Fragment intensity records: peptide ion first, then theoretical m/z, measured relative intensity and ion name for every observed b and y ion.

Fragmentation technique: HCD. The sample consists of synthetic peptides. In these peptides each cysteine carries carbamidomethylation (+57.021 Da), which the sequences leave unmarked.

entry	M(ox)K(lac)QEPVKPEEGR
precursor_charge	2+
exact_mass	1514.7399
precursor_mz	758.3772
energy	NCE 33
175.119=4 y1+,
232.140=18 y2+,
348.159=31 b2+,
358.190=1 y6++,
361.183=10 y3+,
456.251=6 y8++,
476.217=21 b3+,
490.226=2 y4+,
520.772=2 y9++,
584.801=6 y10++,
587.278=74 y5+,
605.260=21 b4+,
684.859=9 y11++,
702.313=1 b5+,
715.373=18 y6+,
801.381=4 b6+,
814.442=5 y7+,
911.495=100 y8+,
929.476=2 b7+,
1026.529=1 b8+,
1040.537=30 y9+,
1155.571=1 b9+,
1168.596=30 y10+,
1284.614=2 b10+,
1341.635=1 b11+,
1368.712=2 y11+

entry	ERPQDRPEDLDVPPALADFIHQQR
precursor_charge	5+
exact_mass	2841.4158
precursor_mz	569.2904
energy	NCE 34
175.119=10 y1+,
284.651=3 y4++,
286.151=2 b2+,
303.178=2 y2+,
315.163=1 y7+++,
414.727=2 y6++,
431.236=6 y3+,
432.567=4 y11+++,
464.918=21 y12+++,
472.241=2 y7++,
504.746=1 b8++,
507.759=5 y8++,
562.260=11 b9++,
564.301=8 y9++,
568.295=16 y4+,
599.820=5 y10++,
618.802=2 b10++,
626.289=3 b5+,
648.346=19 y11++,
676.315=100 b11++,
681.379=4 y5+,
696.873=10 y12++,
725.850=25 b12++,
782.390=1 b6+,
828.448=7 y6+,
943.474=6 y7+,
1008.486=2 b8+,
1014.512=10 y8+,
1127.596=5 y9+,
1198.633=2 y10+,
1295.686=1 y11+

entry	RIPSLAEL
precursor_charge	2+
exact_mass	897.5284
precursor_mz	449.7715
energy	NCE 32
132.102=67 y1+,
261.145=3 y2+,
270.192=11 b2+,
454.277=25 b4+,
567.361=87 b5+,
638.398=100 b6+,
767.441=75 b7+

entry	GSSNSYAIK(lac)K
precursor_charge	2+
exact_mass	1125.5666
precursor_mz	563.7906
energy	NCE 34
145.061=17 b2+,
147.113=27 y1+,
232.093=2 b3+,
346.136=2 b4+,
347.229=100 y2+,
347.710=1 y5++,
391.226=1 y6++,
433.168=5 b5+,
460.313=41 y3+,
531.350=73 y4+,
596.231=1 b6+,
694.413=50 y5+,
781.445=52 y6+,
895.488=22 y7+,
982.520=15 y8+

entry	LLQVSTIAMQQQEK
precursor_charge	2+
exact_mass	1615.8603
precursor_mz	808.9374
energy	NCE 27
147.113=11 y1+,
227.175=17 b2+,
355.234=70 b3+,
454.302=14 b4+,
660.331=10 y5+,
695.853=11 y12++,
791.372=41 y6+,
862.409=81 y7+,
975.493=33 y8+,
1076.541=32 y9+,
1163.573=100 y10+,
1262.641=45 y11+,
1390.699=13 y12+

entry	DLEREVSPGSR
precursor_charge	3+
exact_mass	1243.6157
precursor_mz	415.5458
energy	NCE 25
175.119=4 y1+,
208.616=49 y4++,
229.118=9 b2+,
252.132=9 y5++,
262.151=1 y2+,
319.172=17 y3+,
322.156=6 b5++,
371.690=3 b6++,
416.225=100 y4+,
444.238=9 y8++,
503.257=44 y5+,
508.760=62 y9++,
514.262=4 b4+,
565.302=3 y10++,
643.305=24 b5+,
742.373=20 b6+,
829.405=15 b7+

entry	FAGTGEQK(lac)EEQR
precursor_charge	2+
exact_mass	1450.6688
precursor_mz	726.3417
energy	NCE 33
175.119=46 y1+,
219.113=42 b2+,
276.134=22 b3+,
303.178=42 y2+,
377.182=6 b4+,
432.220=35 y3+,
445.222=6 y6++,
561.263=62 y4+,
617.289=6 y10++,
761.379=73 y5+,
889.437=56 y6+,
1018.480=24 y7+,
1075.501=100 y8+,
1176.549=23 y9+,
1233.571=77 y10+,
1304.608=15 y11+

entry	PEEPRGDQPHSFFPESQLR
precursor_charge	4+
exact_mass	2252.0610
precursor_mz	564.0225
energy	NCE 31
175.119=16 y1+,
227.103=18 b2+,
288.203=6 y2+,
356.145=14 b3+,
365.198=43 y6++,
381.844=15 b10+++,
391.177=6 b7++,
410.855=37 b11+++,
416.262=5 y3+,
438.732=6 y7++,
455.207=10 b8++,
459.878=14 b12+++,
503.294=42 y4+,
503.733=4 b9++,
508.900=7 b13+++,
555.783=2 y9++,
572.263=17 b10++,
615.779=26 b11++,
632.336=24 y5+,
633.315=15 y16+++,
666.321=7 b6+,
676.329=5 y17+++,
689.313=20 b12++,
719.343=8 y18+++,
729.389=100 y6+,
762.847=21 b13++,
781.348=6 b7+,
876.457=18 y7+,
909.406=9 b8+,
1023.526=8 y8+,
1110.558=6 y9+

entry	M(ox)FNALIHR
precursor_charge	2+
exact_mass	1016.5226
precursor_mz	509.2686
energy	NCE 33
175.119=53 y1+,
295.111=28 b2+,
312.178=43 y2+,
362.217=3 y6++,
409.154=15 b3+,
425.262=51 y3+,
435.751=4 y7++,
480.191=13 b4+,
538.346=43 y4+,
593.275=6 b5+,
609.383=55 y5+,
723.426=100 y6+,
870.494=27 y7+

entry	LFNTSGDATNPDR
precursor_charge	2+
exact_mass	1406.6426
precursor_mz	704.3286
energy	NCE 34
175.119=89 y1+,
261.160=35 b2+,
375.203=17 b3+,
387.199=38 y3+,
501.242=18 y4+,
602.289=19 y5+,
673.326=57 y6+,
788.353=20 y7+,
845.375=82 y8+,
932.407=100 y9+,
1033.454=66 y10+,
1147.497=85 y11+,
1294.566=14 y12+

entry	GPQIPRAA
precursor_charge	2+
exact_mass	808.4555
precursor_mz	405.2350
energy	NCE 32
155.081=17 b2+,
207.627=3 y4++,
283.140=16 b3+,
317.193=10 y3+,
376.724=6 y7++,
396.224=3 b4+,
414.246=100 y4+,
527.330=52 y5+,
655.389=56 y6+